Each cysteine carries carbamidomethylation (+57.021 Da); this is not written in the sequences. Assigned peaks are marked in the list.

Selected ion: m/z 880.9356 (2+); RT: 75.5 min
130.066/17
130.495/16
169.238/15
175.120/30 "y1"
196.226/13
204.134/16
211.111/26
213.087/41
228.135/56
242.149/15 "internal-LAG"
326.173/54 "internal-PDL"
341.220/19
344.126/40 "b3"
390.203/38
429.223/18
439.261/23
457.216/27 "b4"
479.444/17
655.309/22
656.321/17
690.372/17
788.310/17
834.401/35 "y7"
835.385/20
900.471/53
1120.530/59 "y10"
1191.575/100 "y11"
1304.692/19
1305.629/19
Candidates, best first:
* MPDLLAGQTPNVFSDR	strong
Mods: none | Molecular formula: C76H121N21O25S | Monoisotopic mass: 1759.8563 Da | Cleavages seen: 6 of 15 | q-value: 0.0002 | Neutral mass: 1759.857 Da | Order not fixed by the main ion series: M1-D3, G7-T9, P10-D15

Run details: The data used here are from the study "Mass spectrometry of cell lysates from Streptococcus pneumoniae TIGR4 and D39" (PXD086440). Species in the dataset: Streptococcus pneumoniae TIGR4 and Streptococcus pneumoniae D39. The sample was digested using trypsin. Spectra were acquired on Q Exactive HF.